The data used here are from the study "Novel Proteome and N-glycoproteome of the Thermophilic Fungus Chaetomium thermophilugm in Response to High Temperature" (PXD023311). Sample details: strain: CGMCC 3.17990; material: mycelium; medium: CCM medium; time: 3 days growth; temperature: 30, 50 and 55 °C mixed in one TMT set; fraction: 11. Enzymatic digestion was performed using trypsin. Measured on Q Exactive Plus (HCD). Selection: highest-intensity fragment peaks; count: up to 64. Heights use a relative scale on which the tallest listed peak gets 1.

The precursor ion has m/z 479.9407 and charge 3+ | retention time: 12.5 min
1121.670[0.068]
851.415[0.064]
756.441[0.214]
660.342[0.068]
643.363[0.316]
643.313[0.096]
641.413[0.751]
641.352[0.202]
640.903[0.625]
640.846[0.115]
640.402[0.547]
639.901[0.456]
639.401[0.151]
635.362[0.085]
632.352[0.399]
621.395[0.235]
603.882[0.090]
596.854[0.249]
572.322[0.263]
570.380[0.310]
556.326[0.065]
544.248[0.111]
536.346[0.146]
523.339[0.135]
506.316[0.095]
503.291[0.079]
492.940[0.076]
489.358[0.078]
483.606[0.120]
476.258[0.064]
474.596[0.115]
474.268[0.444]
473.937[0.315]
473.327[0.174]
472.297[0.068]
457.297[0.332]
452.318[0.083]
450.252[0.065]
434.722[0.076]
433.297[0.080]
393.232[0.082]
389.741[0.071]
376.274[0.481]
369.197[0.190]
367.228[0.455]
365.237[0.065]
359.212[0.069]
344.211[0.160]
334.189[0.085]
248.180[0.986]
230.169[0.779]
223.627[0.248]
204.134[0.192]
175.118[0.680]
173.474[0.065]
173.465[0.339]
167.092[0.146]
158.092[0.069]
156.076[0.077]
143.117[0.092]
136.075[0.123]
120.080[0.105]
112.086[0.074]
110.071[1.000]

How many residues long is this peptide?
Length: 10 residues.

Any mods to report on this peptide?
Yes, it bears a TMT 6/10/11-plex tag on the N-terminus.

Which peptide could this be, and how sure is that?
(+229.16)-NLLAHVDRDR
Reliability: 99%
Alternatives: none in contention

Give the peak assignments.
y1 175.118
y3(2+) 223.627
y5 660.342
y7(2+) 434.722
b1 344.211
b2 457.297
b3 570.380
b4 641.413
b5(2+) 389.741
b9(2+) 632.352
y1-NH3 158.092
y4-NH3 544.248
y5-NH3 643.313
y7-NH3 851.415
p-H2O(3+) 473.937
p-NH3(3+) 474.268
imm. H 110.071
imm. R-NH3 112.086
tag ion 230.169

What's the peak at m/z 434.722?
For m/z 434.722, the assignment is y7(2+): the last 7 residues (AHVDRDR), charge 2+.

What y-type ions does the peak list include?
y1, y3, y5 and y7.